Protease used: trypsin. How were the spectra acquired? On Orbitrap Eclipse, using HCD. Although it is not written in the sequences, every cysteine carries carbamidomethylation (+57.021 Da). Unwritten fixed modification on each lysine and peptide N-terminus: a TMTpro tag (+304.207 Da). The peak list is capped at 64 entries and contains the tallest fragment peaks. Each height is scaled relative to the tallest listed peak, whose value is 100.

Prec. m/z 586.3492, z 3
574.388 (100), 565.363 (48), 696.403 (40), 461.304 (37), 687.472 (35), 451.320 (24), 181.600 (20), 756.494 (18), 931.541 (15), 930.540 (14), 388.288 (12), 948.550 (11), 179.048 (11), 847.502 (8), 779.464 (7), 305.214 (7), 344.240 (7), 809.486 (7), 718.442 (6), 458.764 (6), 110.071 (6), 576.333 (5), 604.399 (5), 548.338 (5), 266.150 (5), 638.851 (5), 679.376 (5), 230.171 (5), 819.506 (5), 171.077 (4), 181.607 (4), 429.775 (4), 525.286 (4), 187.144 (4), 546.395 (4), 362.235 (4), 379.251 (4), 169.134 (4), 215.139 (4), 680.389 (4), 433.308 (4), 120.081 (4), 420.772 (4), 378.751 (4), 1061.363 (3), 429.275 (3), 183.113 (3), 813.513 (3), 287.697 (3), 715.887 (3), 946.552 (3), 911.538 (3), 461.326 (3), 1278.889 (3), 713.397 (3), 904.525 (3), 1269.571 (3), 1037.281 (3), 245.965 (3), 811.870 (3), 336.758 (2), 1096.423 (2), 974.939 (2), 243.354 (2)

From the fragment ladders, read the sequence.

A precursor at m/z 586.3492 with charge 3+ means a neutral mass of 1756.026 Da.

For the y series, read from the C-terminus and start from water plus a proton (19.018):
y1 451.320: +432.302 = K(+304.21)
y2 565.363: +114.043 = N
y3 696.403: +131.040 = M
y4 809.486: +113.083 = L/I
Delta mass, final y ion to intact peptide (MH+): 947.55 = a gap, not read here

b series | from N-terminus | start H+ (1.007):
b1 362.235: +361.228 = G with the terminal +304.21
b2 461.304: +99.069 = V
b3 574.388: +113.084 = L/I
b4 687.472: +113.084 = L/I
b5 847.502: +160.030 = C(+57.02)
b6 948.550: +101.048 = T

The peptide GVILCTLMNK is the match, with a theoretical mass of 1756.024 Da. The ladders do not distinguish L from I.

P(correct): 0.99
Ion assignments:
574.388: b3
565.363: y2
696.403: y3
461.304: b2
687.472: b4
451.320: y1
931.541: b6-H2O M+1
930.540: b6-H2O
948.550: b6
847.502: b5
305.214: intact tag
809.486: y4
548.338: y2-NH3
679.376: y3-NH3
819.506: a5
187.144: TL-CO internal
546.395: a3
362.235: b1
215.139: TL internal
433.308: a2